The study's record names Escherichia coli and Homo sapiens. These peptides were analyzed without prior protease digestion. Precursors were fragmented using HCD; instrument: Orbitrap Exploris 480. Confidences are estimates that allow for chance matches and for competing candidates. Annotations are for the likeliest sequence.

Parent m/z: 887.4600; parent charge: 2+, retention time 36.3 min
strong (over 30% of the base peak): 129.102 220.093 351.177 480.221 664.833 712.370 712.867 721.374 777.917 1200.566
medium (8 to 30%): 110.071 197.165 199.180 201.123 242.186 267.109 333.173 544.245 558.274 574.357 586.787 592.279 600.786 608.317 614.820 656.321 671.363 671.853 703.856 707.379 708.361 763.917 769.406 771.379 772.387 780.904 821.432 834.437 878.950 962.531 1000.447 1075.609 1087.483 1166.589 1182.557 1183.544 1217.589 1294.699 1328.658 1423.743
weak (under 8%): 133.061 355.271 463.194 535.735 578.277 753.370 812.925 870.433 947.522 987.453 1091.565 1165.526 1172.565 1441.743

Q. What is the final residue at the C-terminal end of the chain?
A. N = asparagine.

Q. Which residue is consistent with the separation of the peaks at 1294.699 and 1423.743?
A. The step is 129.044; glutamate (E) has residue mass 129.043 and matches it.

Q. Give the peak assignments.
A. y1 = 133.061, y2 = 220.093, y3 = 333.173, y5 = 574.357, y11 = 1294.699, y12 = 1423.743, y12^2 = 712.370, y13^2 = 780.904, b3 = 351.177, b4 = 480.221, b5 = 608.317, b6 = 771.379, b8 = 1000.447, b9 = 1087.483, b9^2 = 544.245, b10 = 1200.566, b10^2 = 600.786, b11 = 1328.658, b11^2 = 664.833, b12 = 1441.743, b12^2 = 721.374, b13^2 = 777.917, b14^2 = 821.432, y12-17^2 = 703.856, y13-17^2 = 772.387, b4-17 = 463.194, b6-18 = 753.370, b9-17^2 = 535.735, b10-18 = 1182.557, b10-17 = 1183.544, b11-17^2 = 656.321, b12-17^2 = 712.867, b13-17^2 = 769.406, b14-17^2 = 812.925, a10 = 1172.565, parent-17^2 = 878.950, int(SL) = 201.123, int(LK) = 242.186, int(HE) = 267.109, int(LKI) = 355.271, H immonium = 110.071

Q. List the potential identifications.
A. VNHEKYDNSLKIISN (confident)

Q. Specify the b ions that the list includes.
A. b3, b4, b5, b6, b8, b9, b10, b11, b12, b13 and b14.

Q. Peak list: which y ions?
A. y1, y2, y3, y5, y11, y12 and y13.

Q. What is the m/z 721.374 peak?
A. m/z 721.374 is identified as b12^2, representing the first 12 residues (VNHEKYDNSLKI), charge 2+.